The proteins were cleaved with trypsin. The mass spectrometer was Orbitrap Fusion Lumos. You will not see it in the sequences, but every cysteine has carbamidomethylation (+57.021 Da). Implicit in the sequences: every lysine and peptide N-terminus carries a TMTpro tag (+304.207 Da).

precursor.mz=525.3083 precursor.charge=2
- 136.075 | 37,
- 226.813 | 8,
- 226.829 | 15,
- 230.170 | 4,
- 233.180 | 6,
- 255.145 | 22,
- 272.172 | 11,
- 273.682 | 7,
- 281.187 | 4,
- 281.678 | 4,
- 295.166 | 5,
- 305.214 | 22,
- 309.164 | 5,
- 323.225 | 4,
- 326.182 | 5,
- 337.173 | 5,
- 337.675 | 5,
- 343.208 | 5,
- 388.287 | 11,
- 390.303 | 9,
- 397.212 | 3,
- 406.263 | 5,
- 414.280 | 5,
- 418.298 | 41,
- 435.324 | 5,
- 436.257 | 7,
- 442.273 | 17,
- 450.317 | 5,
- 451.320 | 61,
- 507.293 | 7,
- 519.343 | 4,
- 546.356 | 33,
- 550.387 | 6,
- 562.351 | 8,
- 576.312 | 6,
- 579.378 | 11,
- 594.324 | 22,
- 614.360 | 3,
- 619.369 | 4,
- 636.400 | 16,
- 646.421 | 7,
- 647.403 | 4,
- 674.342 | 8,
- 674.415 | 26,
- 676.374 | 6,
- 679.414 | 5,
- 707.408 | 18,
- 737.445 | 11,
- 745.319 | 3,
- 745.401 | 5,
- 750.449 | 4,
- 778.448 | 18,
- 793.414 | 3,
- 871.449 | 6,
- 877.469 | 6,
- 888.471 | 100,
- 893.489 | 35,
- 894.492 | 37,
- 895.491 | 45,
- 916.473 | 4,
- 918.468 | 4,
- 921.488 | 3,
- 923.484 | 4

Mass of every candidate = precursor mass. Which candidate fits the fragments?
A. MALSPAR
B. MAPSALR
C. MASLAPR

The peptide is MASLAPR (C). Totals of matched b and y ions: 5 for A, 3 for B and 8 for C.

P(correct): 0.98
Fragment annotation:
y2-NH3	255.145
y2	272.172
intact tag	305.214
y3-NH3	326.182
y3	343.208
b1	436.257
b2	507.293
b3-H2O	576.312
b3	594.324
y6	614.360
a4	679.414
b4	707.408
a5	750.449
b5	778.448